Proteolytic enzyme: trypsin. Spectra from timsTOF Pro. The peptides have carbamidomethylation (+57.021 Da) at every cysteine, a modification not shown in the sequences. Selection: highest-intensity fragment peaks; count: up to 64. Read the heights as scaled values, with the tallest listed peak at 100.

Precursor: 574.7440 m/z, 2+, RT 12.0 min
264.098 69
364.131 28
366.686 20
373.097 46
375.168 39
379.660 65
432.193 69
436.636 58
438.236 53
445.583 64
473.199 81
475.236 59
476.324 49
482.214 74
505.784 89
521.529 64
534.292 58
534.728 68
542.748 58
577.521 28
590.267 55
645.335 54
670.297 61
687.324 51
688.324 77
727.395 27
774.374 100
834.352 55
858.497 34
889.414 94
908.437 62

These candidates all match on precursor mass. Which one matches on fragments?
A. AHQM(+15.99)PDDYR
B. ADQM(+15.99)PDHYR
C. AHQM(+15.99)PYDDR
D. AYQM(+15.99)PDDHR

Best fit: B
Matched b and y ions stand at 0 for A, 4 for B, 0 for C and 0 for D.

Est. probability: 99%
Identified fragments:
* 473.199 = y7-NH3++
* 670.297 = y5-NH3
* 475.236 = y3
* 542.748 = precursor-CH4SO++
* 590.267 = y4
* 834.352 = y6
* 687.324 = y5